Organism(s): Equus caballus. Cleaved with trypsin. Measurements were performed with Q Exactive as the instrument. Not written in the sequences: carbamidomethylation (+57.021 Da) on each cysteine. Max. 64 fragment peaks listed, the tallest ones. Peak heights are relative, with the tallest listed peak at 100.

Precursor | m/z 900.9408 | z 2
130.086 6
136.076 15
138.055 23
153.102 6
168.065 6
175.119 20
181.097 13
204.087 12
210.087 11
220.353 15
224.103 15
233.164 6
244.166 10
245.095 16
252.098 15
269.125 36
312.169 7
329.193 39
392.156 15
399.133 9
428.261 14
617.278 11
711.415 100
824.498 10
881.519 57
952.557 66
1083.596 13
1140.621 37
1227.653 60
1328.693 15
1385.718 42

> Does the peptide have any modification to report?
Yes. Modification entry: oxidation on M4 and oxidation on P13.

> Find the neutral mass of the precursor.
A neutral mass of 1799.867 Da follows from (m/z − 1.00728) × 2.

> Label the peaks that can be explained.
* 175.119 = y1
* 329.193 = y3
* 428.261 = y4
* 711.415 = y7
* 824.498 = y8
* 881.519 = y9
* 952.557 = y10
* 1083.596 = y11
* 1140.621 = y12
* 1227.653 = y13
* 1328.693 = y14
* 1385.718 = y15
* 269.125 = b3
* 312.169 = y3-NH3
* 252.098 = b3-NH3
* 399.133 = b4-NH3
* 245.095 = int PM[+15.9949]

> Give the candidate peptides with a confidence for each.
NGPM[+15.9949]GTSGMAGLP[+15.9949]GLVGPR (0.99)

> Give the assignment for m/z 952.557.
That's y10 at m/z 952.557, in other words the last 10 residues (AGLPGLVGPR), charge 1+.

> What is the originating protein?
Adiponectin B (ADIB, A0A3B0ITF5), residues 105 to 123; it is shared, with other genes numbering 1.

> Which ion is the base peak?
The peak at m/z 711.415 is assigned to y7, which represents the last 7 residues (PGLVGPR), charge 1+.

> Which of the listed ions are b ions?
b3.